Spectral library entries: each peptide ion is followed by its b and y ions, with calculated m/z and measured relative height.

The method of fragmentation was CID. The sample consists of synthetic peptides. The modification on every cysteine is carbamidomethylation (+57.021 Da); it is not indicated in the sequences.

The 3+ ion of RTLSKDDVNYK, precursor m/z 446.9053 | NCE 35
147.113 119 y1
186.124 15 b3++
258.156 77 b2
262.147 14 y4++
293.687 64 b5++
310.176 190 y2
319.661 17 y5++
351.201 646 b6++
371.240 446 b3
377.174 95 y6++
408.714 661 b7++
424.219 348 y3
441.222 658 y7++
458.248 999 b8++
458.272 999 b4
484.738 90 y8++
515.270 139 b9++
523.287 705 y4
541.280 35 y9++
586.367 351 b5
591.804 64 y10++
596.801 245 b10++
638.314 553 y5
701.394 44 b6
753.341 898 y6
816.421 28 b7
881.436 31 y7
915.489 23 b8
968.468 17 y8
1029.532 7 b9
1081.552 2 y9
1182.600 1 y10
1192.596 1 b10

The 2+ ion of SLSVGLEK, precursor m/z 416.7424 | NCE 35
147.113 7 y1
201.123 290 b2
273.168 1 y5++
276.155 8 y2
288.155 34 b3
316.684 7 y6++
373.226 9 y7++
387.224 11 b4
389.239 7 y3
444.245 3 b5
446.261 72 y4
545.329 63 y5
557.329 3 b6
632.361 999 y6
686.372 7 b7
745.445 3 y7

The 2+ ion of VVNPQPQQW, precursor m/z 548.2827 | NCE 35
199.144 152 b2
205.097 496 y1
313.187 581 b3
333.156 237 y2
410.240 97 b4
461.214 72 y3
538.298 999 b5
558.267 856 y4
635.351 42 b6
686.326 38 y5
763.410 151 b7
783.378 337 y6
891.468 173 b8
897.421 39 y7
996.490 1 y8

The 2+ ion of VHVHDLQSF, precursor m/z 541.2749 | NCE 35
166.086 79 y1
237.135 95 b2
253.118 316 y2
294.648 10 b5++
336.203 50 b3
351.190 49 b6++
381.177 51 y3
415.219 531 b7++
423.211 9 y7++
458.735 999 b8++
473.262 67 b4
491.741 65 y8++
494.261 32 y4
588.289 108 b5
609.288 15 y5
701.373 211 b6
746.347 33 y6
829.432 531 b7
845.415 106 y7
916.464 52 b8
982.474 1 y8

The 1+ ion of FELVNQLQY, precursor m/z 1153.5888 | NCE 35
390.202 113 b3
423.224 30 y3
489.271 60 b4
551.282 121 y4
603.314 78 b5
665.325 275 y5
731.372 387 b6
764.394 117 y6
844.456 959 b7
877.478 230 y7
972.515 999 b8
1006.520 15 y8

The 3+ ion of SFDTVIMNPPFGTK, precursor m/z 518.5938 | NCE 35
147.113 2 y1
153.095 1 y3++
235.108 308 b2
248.160 15 y2
275.155 11 y5++
305.182 13 y3
323.682 265 y6++
350.135 83 b3
380.703 198 y7++
446.223 269 y8++
451.182 109 b4
452.250 39 y4
502.765 397 y9++
549.303 76 y5
550.251 295 b5
552.299 77 y10++
602.823 85 y11++
646.356 617 y6
660.337 999 y12++
663.335 749 b6
733.871 38 y13++
760.399 316 y7
794.375 182 b7
891.439 126 y8
908.418 97 b8
1004.523 7 y9
1005.471 8 b9

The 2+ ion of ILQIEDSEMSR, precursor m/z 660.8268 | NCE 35
227.175 167 b2
262.151 93 y2
305.137 2 y5++
355.234 537 b3
362.650 6 y6++
393.191 139 y3
427.171 59 y7++
468.318 194 b4
522.234 136 y4
547.743 781 y9++
597.361 198 b5
604.285 155 y10++
609.266 241 y5
712.388 68 b6
724.293 410 y6
799.420 76 b7
853.336 806 y7
928.462 82 b8
966.420 999 y8
1059.503 132 b9
1094.478 486 y9
1146.535 64 b10
1207.562 21 y10

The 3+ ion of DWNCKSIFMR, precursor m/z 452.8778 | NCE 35
175.119 159 y1
227.118 95 y3++
302.114 248 b2
306.159 121 y2
327.176 16 y5++
352.645 56 b5++
391.223 41 y6++
396.161 145 b6++
416.156 62 b3
452.703 5 b7++
453.228 10 y3
471.238 130 y7++
526.237 37 b8++
528.260 999 y8++
566.312 99 y4
576.187 39 b4
591.757 22 b9++
621.300 21 y9++
653.344 78 y5
704.282 60 b5
781.439 5 y6
791.314 148 b6
904.398 40 b7

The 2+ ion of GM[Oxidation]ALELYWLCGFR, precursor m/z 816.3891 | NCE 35
276.101 73 b3
322.187 38 y2
379.209 217 y3
389.185 87 b4
501.237 14 y7++
518.228 116 b5
539.240 751 y4
557.779 4 y8++
622.300 9 y9++
631.312 274 b6
652.324 550 y5
714.361 30 y11++
787.878 41 y12++
794.375 511 b7
838.403 999 y6
980.455 358 b8
1001.466 899 y7
1093.539 452 b9
1114.550 542 y8
1243.593 509 y9
1253.569 276 b10
1310.591 47 b11
1356.677 84 y10
1427.714 96 y11
1457.659 173 b12
1574.749 1 y12

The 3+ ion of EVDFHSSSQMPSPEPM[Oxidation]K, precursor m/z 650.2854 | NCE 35
196.104 1 y3++
229.118 7 b2
294.148 2 y2
309.152 33 y5++
344.145 4 b3
352.668 5 y6++
358.156 6 b6++
391.201 73 y3
401.194 484 y7++
401.672 223 b7++
445.188 15 b8++
466.714 129 y8++
491.214 86 b4
509.217 120 b9++
520.244 16 y4
530.744 13 y9++
574.260 31 y10++
574.737 441 b10++
617.296 256 y5
623.264 81 b11++
628.273 40 b5
661.292 2 y12++
666.780 58 b12++
704.328 80 y6
715.305 15 b6
715.306 15 b13++
729.821 7 y13++
779.828 62 b14++
801.381 999 y7
802.337 396 b7
803.355 110 y14++
828.354 4 b15++
860.869 107 y15++
889.369 17 b8
901.872 42 b16++
910.403 5 y16++
932.422 52 y8
1017.427 89 b9
1060.480 2 y9
1147.512 3 y10
1148.468 150 b10
1245.521 1 b11
1321.576 1 y12
1332.552 1 b12

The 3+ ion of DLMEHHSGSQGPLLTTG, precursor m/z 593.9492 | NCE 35
177.087 33 y2
229.118 7 b2
278.135 61 y3
360.159 5 b3
382.163 6 b6++
391.219 25 y4
425.679 8 b7++
454.190 9 b8++
489.201 9 b4
497.706 16 b9++
504.303 16 y5
561.735 47 b10++
577.794 20 y12++
590.246 1 b11++
601.356 14 y6
626.260 11 b5
646.323 6 y13++
658.377 16 y7
695.314 212 b13++
710.844 17 y14++
751.856 420 b14++
763.319 15 b6
776.365 23 y15++
786.436 9 y8
802.380 999 b15++
832.907 8 y16++
850.351 1 b7
852.904 16 b16++
873.468 3 y9
907.373 7 b8
930.489 2 y10
994.405 1 b9
1017.521 3 y11
1122.463 1 b10
1179.485 1 b11

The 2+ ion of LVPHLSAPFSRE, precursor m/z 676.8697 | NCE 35
213.160 3 b2
304.162 2 y2
310.213 3 b3
324.197 1 b6++
391.194 2 y3
397.196 2 y7++
408.242 1 b8++
447.271 5 b4
522.267 22 y9++
525.293 2 b10++
538.262 4 y4
560.355 29 b5
570.793 999 y10++
603.343 15 b11++
620.328 14 y11++
635.315 54 y5
647.388 16 b6
706.352 25 y6
718.425 17 b7
793.384 81 y7
815.477 1 b8
906.468 55 y8
962.546 4 b9
1043.527 9 y9
1049.578 1 b10
1140.580 29 y10

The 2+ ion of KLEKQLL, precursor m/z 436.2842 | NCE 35
132.102 364 y1
242.186 108 b2
245.186 136 y2
250.166 8 b4++
251.173 33 y4++
314.195 36 b5++
370.737 999 b6++
371.229 999 b3
499.324 162 b4
501.340 207 y4
627.382 133 b5
630.382 404 y5
740.466 748 b6
743.466 738 y6